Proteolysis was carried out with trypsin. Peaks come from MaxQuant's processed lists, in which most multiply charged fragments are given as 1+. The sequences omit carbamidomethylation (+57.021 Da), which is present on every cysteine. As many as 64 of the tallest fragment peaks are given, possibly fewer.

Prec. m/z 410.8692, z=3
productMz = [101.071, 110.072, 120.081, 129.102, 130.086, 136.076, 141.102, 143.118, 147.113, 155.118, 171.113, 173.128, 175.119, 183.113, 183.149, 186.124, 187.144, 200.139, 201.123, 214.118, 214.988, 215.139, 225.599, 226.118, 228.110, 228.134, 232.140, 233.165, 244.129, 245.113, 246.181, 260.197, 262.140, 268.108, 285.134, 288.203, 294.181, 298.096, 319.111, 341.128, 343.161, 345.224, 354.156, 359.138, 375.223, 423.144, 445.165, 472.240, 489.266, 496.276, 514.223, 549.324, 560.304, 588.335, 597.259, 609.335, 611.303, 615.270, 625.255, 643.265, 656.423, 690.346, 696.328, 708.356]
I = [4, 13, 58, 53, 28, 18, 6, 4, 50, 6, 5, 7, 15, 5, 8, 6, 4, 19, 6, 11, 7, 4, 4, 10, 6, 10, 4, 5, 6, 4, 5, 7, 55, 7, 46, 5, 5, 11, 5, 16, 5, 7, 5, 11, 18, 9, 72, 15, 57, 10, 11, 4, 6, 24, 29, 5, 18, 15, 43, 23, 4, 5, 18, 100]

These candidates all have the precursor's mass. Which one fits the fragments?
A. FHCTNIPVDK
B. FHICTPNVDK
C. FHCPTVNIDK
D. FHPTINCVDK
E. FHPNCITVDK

The answer is C. Looking at matched b and y ions, we get 4 for A, 3 for B, 8 for C, 3 for D and 3 for E.

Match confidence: almost certain, 99%
Fragment ions:
110.072: imm. H
120.081: imm. F
129.102: y1-H2O
130.086: y1-NH3
147.113: y1
173.128: int. TV-CO
183.113: int. TV-H2O
186.124: int. VN-CO
200.139: int. NI-CO
201.123: int. TV
214.118: int. VN
228.134: int. NI
244.129: y2-H2O
245.113: y2-NH3
262.140: y2
285.134: b2
298.096: int. HC
341.128: int. CPT-H2O
343.161: int. NID
359.138: int. CPT
375.223: y3
445.165: b3
472.240: y4-NH3
489.266: y4
588.335: y5
615.270: a5
625.255: b5-H2O
643.265: b5